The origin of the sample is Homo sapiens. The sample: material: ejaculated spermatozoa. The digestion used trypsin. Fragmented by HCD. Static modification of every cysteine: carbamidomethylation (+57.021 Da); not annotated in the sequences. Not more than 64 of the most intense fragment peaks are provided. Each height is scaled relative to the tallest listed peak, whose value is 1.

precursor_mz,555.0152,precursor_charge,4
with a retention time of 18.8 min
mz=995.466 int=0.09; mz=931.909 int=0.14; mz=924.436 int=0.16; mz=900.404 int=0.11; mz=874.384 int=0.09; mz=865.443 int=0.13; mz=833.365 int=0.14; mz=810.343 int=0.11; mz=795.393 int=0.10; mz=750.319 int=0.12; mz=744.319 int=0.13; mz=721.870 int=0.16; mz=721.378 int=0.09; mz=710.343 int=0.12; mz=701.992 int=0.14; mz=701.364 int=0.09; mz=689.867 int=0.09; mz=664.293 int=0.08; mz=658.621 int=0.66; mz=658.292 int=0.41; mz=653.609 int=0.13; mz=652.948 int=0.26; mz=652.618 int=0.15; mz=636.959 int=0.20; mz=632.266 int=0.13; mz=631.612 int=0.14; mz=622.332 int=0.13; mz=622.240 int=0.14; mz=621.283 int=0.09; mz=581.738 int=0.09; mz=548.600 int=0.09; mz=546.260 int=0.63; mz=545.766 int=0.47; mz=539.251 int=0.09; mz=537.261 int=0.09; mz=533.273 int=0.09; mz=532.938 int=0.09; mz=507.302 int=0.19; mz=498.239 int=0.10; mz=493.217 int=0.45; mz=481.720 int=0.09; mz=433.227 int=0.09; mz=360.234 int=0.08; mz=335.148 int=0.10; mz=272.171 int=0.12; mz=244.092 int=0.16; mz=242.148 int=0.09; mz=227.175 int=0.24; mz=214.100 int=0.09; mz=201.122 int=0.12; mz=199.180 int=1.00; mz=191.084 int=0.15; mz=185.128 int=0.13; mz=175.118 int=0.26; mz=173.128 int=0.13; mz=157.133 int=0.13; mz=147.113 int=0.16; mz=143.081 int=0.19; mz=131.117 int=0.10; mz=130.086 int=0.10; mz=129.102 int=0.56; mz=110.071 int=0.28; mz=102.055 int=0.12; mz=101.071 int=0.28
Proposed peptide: LLQDKDQLTHQM(+15.99)QEGTCR
Confidence: 0.99
PTMs: oxidation on M12 | Precursor mass error: +0.1 ppm | Matched intensity: 32% | Backbone bonds with an ion: 11 of 17 | Protein match: Tektin-5 (TEKT5, Q96M29) | Position in protein: 122-139 | Measured neutral mass: 2216.032 Da | Order not fixed by the main ion series: D6-L8, H10-M12, Q13-E14, G15-T16
Annotated peaks:
mz=995.466 int=0.09 label=n/a; mz=931.909 int=0.14 label=y15++; mz=924.436 int=0.16 label=n/a; mz=900.404 int=0.11 label=n/a; mz=874.384 int=0.09 label=y14++; mz=865.443 int=0.13 label=n/a; mz=833.365 int=0.14 label=n/a; mz=810.343 int=0.11 label=y13++; mz=795.393 int=0.10 label=n/a; mz=750.319 int=0.12 label=y6; mz=744.319 int=0.13 label=y12-NH3++; mz=721.870 int=0.16 label=n/a; mz=721.378 int=0.09 label=n/a; mz=710.343 int=0.12 label=n/a; mz=701.992 int=0.14 label=y17+++; mz=701.364 int=0.09 label=n/a; mz=689.867 int=0.09 label=n/a; mz=664.293 int=0.08 label=y16+++; mz=658.621 int=0.66 label=n/a; mz=658.292 int=0.41 label=n/a; mz=653.609 int=0.13 label=n/a; mz=652.948 int=0.26 label=n/a; mz=652.618 int=0.15 label=n/a; mz=636.959 int=0.20 label=n/a; mz=632.266 int=0.13 label=y10++; mz=631.612 int=0.14 label=n/a; mz=622.332 int=0.13 label=n/a; mz=622.240 int=0.14 label=n/a; mz=621.283 int=0.09 label=n/a; mz=581.738 int=0.09 label=y9++; mz=548.600 int=0.09 label=n/a; mz=546.260 int=0.63 label=n/a; mz=545.766 int=0.47 label=n/a; mz=539.251 int=0.09 label=n/a; mz=537.261 int=0.09 label=n/a; mz=533.273 int=0.09 label=n/a; mz=532.938 int=0.09 label=n/a; mz=507.302 int=0.19 label=n/a; mz=498.239 int=0.10 label=n/a; mz=493.217 int=0.45 label=y4; mz=481.720 int=0.09 label=n/a; mz=433.227 int=0.09 label=n/a; mz=360.234 int=0.08 label=n/a; mz=335.148 int=0.10 label=y2; mz=272.171 int=0.12 label=n/a; mz=244.092 int=0.16 label=n/a; mz=242.148 int=0.09 label=n/a; mz=227.175 int=0.24 label=b2; mz=214.100 int=0.09 label=n/a; mz=201.122 int=0.12 label=n/a; mz=199.180 int=1.00 label=a2; mz=191.084 int=0.15 label=n/a; mz=185.128 int=0.13 label=n/a; mz=175.118 int=0.26 label=y1; mz=173.128 int=0.13 label=n/a; mz=157.133 int=0.13 label=n/a; mz=147.113 int=0.16 label=n/a; mz=143.081 int=0.19 label=n/a; mz=131.117 int=0.10 label=n/a; mz=130.086 int=0.10 label=n/a; mz=129.102 int=0.56 label=n/a; mz=110.071 int=0.28 label=imm. H; mz=102.055 int=0.12 label=imm. E; mz=101.071 int=0.28 label=imm. Q